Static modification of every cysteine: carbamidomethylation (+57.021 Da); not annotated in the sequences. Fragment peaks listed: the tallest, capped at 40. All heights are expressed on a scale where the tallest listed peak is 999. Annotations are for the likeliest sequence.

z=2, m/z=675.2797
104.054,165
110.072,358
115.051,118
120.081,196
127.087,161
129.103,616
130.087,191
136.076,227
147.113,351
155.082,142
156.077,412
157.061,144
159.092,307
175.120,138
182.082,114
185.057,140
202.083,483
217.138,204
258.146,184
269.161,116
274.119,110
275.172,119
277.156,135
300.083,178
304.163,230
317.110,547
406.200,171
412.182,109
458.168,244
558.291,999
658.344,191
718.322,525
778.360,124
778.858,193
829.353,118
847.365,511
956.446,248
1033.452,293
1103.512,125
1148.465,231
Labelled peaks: y1 +K 147.113 | y2 +Q 275.172 | y5 +PGE 558.291 | y6 +C 718.322 | y7 +E 847.365 | y8 +W 1033.452 | y9 +D 1148.465 | b2 +SN 202.083 | b3 +D 317.110 | y1-H2O 129.103 | y1-NH3 130.087 | y2-NH3 258.146 | y7-H2O 829.353 | b2-NH3 185.057 | b3-NH3 300.083 | int. PG-CO 127.087 | int. PG 155.082 | int. PGEQ 412.182 | imm(W) 159.092
Putative IDs:
#1 SNDWECPGEQK: near certain, 99%
Chemical formula: C55H80N16O22S
Error: +7.0 ppm
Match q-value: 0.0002

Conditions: Sample origin: Nematostella vectensis. Sample conditions: material: whole polyps (3 females pooled); strain: North Carolina population; treatment: control (20 °C, normal conditions). Digestion protease: trypsin. Acquisition details: instrument Q Exactive, fragmentation HCD.